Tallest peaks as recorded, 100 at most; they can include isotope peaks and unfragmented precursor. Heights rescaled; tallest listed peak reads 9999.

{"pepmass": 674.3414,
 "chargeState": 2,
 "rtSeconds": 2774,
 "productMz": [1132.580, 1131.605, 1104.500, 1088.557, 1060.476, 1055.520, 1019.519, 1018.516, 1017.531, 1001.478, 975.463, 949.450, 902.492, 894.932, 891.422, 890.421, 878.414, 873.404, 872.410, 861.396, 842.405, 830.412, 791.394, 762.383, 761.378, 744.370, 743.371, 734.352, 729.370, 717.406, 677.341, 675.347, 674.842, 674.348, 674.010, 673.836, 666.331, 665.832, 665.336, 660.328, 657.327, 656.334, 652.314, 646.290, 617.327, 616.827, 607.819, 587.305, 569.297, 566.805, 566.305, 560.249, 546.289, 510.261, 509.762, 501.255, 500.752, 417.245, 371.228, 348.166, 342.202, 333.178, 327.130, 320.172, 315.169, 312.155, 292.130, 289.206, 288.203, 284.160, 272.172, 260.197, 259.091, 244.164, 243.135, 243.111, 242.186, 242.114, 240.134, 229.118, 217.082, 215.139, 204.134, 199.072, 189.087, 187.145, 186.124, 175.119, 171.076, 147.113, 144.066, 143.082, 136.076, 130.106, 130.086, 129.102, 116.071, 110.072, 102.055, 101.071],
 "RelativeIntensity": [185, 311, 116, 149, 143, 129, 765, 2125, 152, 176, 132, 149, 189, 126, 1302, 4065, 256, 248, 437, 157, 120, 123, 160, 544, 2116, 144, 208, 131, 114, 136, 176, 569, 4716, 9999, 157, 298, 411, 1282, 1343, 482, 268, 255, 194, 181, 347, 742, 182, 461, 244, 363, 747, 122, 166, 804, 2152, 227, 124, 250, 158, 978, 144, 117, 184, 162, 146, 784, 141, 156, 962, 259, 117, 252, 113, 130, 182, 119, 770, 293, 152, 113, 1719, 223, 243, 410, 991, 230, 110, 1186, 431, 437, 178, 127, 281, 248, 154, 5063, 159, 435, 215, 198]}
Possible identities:
1. DTLKETNEELR (very high, 99%)
Calculated monoisotopic mass: 1346.6678 Da
Precursor error: +0.4 ppm
Intensity explained: 49%
Cleavages seen: 10 of 10
Order taken from the database: none
Annotation: 102.055 -> immonium E, 175.119 -> y1, 187.145 -> internal-TL-CO, 189.087 -> a2, 199.072 -> b2-H2O, 215.139 -> internal-TL, 217.082 -> b2, 242.186 -> internal-LK, 243.135 -> internal-EL, 259.091 -> internal-EE, 288.203 -> y2, 289.206 -> y2+i, 312.155 -> b3-H2O, 371.228 -> internal-LKE, 417.245 -> y3, 500.752 -> y8-H2O(2+), 509.762 -> y8(2+), 510.261 -> y8(2+)+i, 546.289 -> y4, 566.305 -> y9(2+), 566.805 -> y9(2+)+i, 569.297 -> b5-H2O, 587.305 -> b5, 607.819 -> y10-H2O(2+), 616.827 -> y10(2+), 617.327 -> y10(2+)+i, 660.328 -> y5, 665.336 -> p-H2O(2+), 665.832 -> p-H2O(2+)+i, 666.331 -> p-H2O(2+)+2i, 743.371 -> y6-H2O, 744.370 -> y6-H2O+i, 761.378 -> y6, 762.383 -> y6+i, 872.410 -> y7-H2O, 890.421 -> y7, 891.422 -> y7+i, 1018.516 -> y8, 1019.519 -> y8+i, 1060.476 -> b9, 1131.605 -> y9

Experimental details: The study covers Homo sapiens and Mus musculus. Digestion of the proteins employed trypsin. Instrument = Q Exactive.